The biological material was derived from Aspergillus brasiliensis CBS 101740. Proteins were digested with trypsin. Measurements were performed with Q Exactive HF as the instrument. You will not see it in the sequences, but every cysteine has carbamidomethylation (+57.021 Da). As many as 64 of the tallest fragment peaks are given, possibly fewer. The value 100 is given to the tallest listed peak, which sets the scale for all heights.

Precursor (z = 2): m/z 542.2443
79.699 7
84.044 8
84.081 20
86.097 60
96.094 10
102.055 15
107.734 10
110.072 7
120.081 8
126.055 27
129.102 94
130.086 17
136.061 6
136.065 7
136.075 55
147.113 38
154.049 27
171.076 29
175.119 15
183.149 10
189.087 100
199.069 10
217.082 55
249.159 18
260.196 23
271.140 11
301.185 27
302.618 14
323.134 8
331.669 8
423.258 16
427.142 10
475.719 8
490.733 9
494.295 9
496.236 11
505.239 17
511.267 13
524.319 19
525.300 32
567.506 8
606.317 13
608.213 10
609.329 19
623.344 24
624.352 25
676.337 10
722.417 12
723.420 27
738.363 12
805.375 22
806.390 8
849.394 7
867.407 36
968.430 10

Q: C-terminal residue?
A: K, that is, lysine.

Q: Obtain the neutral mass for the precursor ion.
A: Neutral mass = 2 × (m/z − 1.00728) = 1082.474 Da.

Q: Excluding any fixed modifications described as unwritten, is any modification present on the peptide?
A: Negative.

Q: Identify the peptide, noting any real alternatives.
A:
1) SEEEDAYIK (99%)

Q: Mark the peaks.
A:
84.044	immonium E-H2O
84.081	immonium K-NH3
86.097	immonium L/I
102.055	immonium E
129.102	y1-H2O+
130.086	y1-NH3+
136.075	immonium Y
147.113	y1+
189.087	a2+
199.069	b2-H2O+
217.082	b2+
260.196	y2+
423.258	y3+
494.295	y4+
609.329	y5+
738.363	y6+
849.394	y7-H2O+
867.407	y7+